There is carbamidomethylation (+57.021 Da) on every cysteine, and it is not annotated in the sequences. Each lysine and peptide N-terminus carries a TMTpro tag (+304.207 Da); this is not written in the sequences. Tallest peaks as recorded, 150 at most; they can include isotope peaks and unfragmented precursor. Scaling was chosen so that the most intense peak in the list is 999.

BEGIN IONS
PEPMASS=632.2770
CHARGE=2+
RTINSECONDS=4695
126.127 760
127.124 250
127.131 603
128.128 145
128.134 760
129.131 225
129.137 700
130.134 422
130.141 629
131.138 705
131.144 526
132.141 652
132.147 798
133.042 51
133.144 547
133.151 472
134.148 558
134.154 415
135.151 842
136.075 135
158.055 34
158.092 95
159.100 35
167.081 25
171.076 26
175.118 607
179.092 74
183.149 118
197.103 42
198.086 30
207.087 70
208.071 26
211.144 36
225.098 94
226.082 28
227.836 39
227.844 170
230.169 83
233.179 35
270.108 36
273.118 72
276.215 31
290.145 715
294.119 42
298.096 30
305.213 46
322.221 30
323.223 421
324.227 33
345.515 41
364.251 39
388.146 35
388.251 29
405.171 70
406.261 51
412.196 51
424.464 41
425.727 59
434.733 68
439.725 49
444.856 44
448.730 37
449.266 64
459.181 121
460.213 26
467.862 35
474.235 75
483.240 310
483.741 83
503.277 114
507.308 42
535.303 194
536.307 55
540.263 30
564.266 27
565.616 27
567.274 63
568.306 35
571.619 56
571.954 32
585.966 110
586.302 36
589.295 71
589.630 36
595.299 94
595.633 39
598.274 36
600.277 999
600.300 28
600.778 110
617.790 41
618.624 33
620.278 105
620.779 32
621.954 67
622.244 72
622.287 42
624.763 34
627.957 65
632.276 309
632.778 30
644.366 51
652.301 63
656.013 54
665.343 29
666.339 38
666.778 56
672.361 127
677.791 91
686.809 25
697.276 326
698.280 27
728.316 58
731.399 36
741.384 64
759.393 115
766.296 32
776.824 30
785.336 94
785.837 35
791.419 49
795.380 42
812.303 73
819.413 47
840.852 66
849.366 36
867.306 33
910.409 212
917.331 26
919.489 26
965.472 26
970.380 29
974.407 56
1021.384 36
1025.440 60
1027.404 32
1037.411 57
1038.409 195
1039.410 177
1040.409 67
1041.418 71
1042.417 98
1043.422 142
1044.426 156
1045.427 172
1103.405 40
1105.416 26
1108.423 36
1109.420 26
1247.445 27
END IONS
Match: M[Oxidation]DYEDDR 0.99
Mass error: -1.2 ppm
Share of listed intensity explained: 67%
Protein match: Matrin-3 (MATR3, P43243)
Location: 217-223
Organism: Homo sapiens
Order not fixed by the main ion series: Y3-E4
Ions assigned: 175.118 (y1), 290.145 (y2), 405.171 (y3), 697.276 (y5), 812.303 (y6), 567.274 (b2), 974.407 (b5), 158.092 (y1-NH3), 273.118 (y2-NH3), 388.146 (y3-NH3), 503.277 (b2-CH4SO), 666.339 (b3-CH4SO), 795.380 (b4-CH4SO), 910.409 (b5-CH4SO), 1025.440 (b6-CH4SO), 600.277 (prec-CH4SO++), 632.276 (prec++), 136.075 (Imm-Y), 305.213 (cleaved tag), 126.127 (reporter), 127.124 (reporter), 127.131 (reporter), 128.128 (reporter), 128.134 (reporter), 129.131 (reporter), 129.137 (reporter), 130.134 (reporter), 130.141 (reporter), 131.138 (reporter), 131.144 (reporter), 132.141 (reporter), 132.147 (reporter), 133.144 (reporter), 133.151 (reporter), 134.148 (reporter), 134.154 (reporter), 135.151 (reporter), 600.778 (prec-CH4SO++ iso1), 632.778 (prec++ iso1), 698.280 (y5 iso1)

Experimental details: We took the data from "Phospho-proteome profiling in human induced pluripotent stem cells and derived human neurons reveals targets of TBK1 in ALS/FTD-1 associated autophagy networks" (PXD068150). Organism of origin: Homo sapiens. Peptides were generated by digestion with trypsin. MS2 fragmentation method: HCD.